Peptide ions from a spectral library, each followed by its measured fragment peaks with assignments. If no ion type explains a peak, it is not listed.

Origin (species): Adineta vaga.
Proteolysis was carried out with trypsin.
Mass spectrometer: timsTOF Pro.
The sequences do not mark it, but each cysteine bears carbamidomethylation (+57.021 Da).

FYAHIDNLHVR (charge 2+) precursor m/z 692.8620
[274.191:8] y2
[311.141:9] b2
[411.250:11] y3
[437.217:7] int. AHID
[491.242:27] a4
[502.274:65] y8^2+
[519.238:39] b4
[524.333:20] y4
[537.795:56] y9^2+
[619.330:33] y10^2+
[638.373:31] y5
[736.374:8] y6-NH3
[753.400:100] y6
[866.486:86] y7
[1003.534:22] y8
[1074.574:18] y9
Reliability: high